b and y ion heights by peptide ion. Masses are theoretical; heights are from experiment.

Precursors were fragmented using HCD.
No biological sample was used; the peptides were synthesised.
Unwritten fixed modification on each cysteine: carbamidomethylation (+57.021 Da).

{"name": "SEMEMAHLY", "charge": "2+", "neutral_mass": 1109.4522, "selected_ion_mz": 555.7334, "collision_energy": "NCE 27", "ms2": [[182.081, 7, "y1"], [217.082, 100, "b2"], [295.165, 5, "y2"], [348.122, 10, "b3"], [382.176, 1, "y6++"], [408.654, 2, "b7++"], [432.224, 21, "y3"], [447.696, 16, "y7++"], [477.165, 7, "b4"], [503.261, 17, "y4"], [512.217, 1, "y8++"], [608.205, 1, "b5"], [634.302, 36, "y5"], [763.344, 48, "y6"], [816.302, 4, "b7"], [894.385, 98, "y7"], [929.386, 4, "b8"], [1023.427, 3, "y8"]]}

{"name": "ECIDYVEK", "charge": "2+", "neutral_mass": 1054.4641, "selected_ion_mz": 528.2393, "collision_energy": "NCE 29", "ms2": [[147.113, 22, "y1"], [276.155, 41, "y2"], [290.081, 21, "b2"], [375.224, 31, "y3"], [383.703, 6, "y6++"], [403.165, 1, "b3"], [463.718, 10, "y7++"], [518.192, 1, "b4"], [538.287, 40, "y4"], [653.314, 100, "y5"], [681.255, 1, "b5"], [766.398, 69, "y6"], [780.323, 1, "b6"], [926.429, 4, "y7"]]}

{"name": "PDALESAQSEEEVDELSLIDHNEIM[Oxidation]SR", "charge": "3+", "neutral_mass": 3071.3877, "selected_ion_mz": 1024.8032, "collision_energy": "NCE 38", "ms2": [[175.119, 7, "y1"], [213.087, 60, "b2"], [262.151, 5, "y2"], [284.124, 100, "b3"], [397.208, 17, "b4"], [409.186, 4, "y3"], [451.711, 3, "y7++"], [509.225, 2, "y8++"], [522.270, 4, "y4"], [526.251, 14, "b5"], [613.283, 5, "b6"], [622.309, 2, "y10++"], [651.313, 4, "y5"], [665.825, 2, "y11++"], [684.320, 6, "b7"], [722.367, 2, "y12++"], [765.356, 7, "y6"], [812.378, 4, "b8"], [902.415, 14, "y7"], [1017.442, 10, "y8"], [1130.526, 5, "y9"], [1243.610, 3, "y10"], [1286.538, 2, "b12"], [1330.642, 5, "y11"], [1443.726, 3, "y12"], [1687.796, 2, "y14"]]}

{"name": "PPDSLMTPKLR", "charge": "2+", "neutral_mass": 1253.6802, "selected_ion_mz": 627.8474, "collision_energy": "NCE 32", "ms2": [[175.119, 21, "y1"], [195.113, 5, "b2"], [288.203, 2, "y2"], [310.140, 14, "b3"], [397.172, 7, "b4"], [416.298, 2, "y3"], [473.281, 13, "y8++"], [510.256, 6, "b5"], [513.351, 25, "y4"], [530.795, 7, "y9++"], [540.792, 2, "b10++"], [579.321, 100, "y10++"], [614.398, 31, "y5"], [641.296, 6, "b6"], [742.344, 4, "b7"], [745.439, 44, "y6"], [858.523, 11, "y7"], [945.555, 32, "y8"], [967.492, 2, "b9"], [1060.582, 33, "y9"], [1080.576, 4, "b10"], [1157.635, 54, "y10"]]}

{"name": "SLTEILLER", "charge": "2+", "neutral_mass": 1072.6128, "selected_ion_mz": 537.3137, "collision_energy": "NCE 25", "ms2": [[175.119, 9, "y1"], [201.123, 74, "b2"], [265.668, 1, "y4++"], [302.171, 21, "b3"], [304.162, 16, "y2"], [322.211, 2, "y5++"], [386.732, 1, "y6++"], [417.246, 40, "y3"], [431.214, 17, "b4"], [437.256, 42, "y7++"], [493.798, 3, "y8++"], [530.330, 67, "y4"], [544.298, 9, "b5"], [643.414, 54, "y5"], [657.382, 4, "b6"], [770.466, 1, "b7"], [772.456, 35, "y6"], [873.504, 100, "y7"], [899.508, 1, "b8"], [986.588, 1, "y8"]]}

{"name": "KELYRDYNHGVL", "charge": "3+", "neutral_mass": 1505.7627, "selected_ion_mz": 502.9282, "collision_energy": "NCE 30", "ms2": [[132.102, 31, "y1"], [231.170, 17, "y2"], [258.145, 3, "b2"], [288.192, 2, "y3"], [345.700, 2, "b5++"], [371.229, 2, "b3"], [403.214, 3, "b6++"], [425.251, 6, "y4"], [484.745, 1, "b7++"], [487.246, 2, "y8++"], [539.294, 1, "y5"], [541.767, 18, "b8++"], [568.778, 6, "y9++"], [610.296, 36, "b9++"], [625.320, 33, "y10++"], [638.807, 100, "b10++"], [688.341, 17, "b11++"], [689.841, 43, "y11++"], [702.357, 2, "y6"], [805.420, 1, "b6"], [817.384, 1, "y7"], [1082.526, 3, "b8"]]}

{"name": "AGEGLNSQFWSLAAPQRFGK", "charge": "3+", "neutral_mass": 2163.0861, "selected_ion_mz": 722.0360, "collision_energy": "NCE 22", "ms2": [[129.066, 12, "b2"], [147.113, 3, "y1"], [258.108, 18, "b3"], [315.130, 10, "b4"], [366.711, 6, "y6++"], [402.230, 7, "y7++"], [428.214, 19, "b5"], [437.748, 4, "y8++"], [537.806, 3, "y10++"], [542.257, 6, "b6"], [630.846, 6, "y11++"], [704.380, 42, "y12++"], [732.415, 15, "y6"], [768.410, 12, "y13++"], [803.452, 6, "y7"], [811.926, 38, "y14++"], [868.947, 100, "y15++"], [874.489, 6, "y8"], [925.489, 24, "y16++"], [954.000, 74, "y17++"], [1009.498, 4, "b19++"], [1018.521, 13, "y18++"], [1047.032, 5, "y19++"]]}

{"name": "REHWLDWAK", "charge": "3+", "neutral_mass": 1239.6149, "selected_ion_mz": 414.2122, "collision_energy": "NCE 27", "ms2": [[147.113, 24, "y1"], [212.109, 17, "b3++"], [218.150, 15, "y2"], [286.151, 13, "b2"], [305.148, 31, "b4++"], [316.674, 1, "y5++"], [361.690, 6, "b5++"], [404.229, 22, "y3"], [409.713, 4, "y6++"], [419.204, 47, "b6++"], [423.210, 100, "b3"], [478.243, 1, "y7++"], [512.243, 8, "b7++"], [519.256, 31, "y4"], [547.762, 9, "b8++"], [609.289, 14, "b4"], [632.340, 37, "y5"], [722.373, 5, "b5"], [818.420, 11, "y6"], [837.400, 22, "b6"], [1023.480, 2, "b7"]]}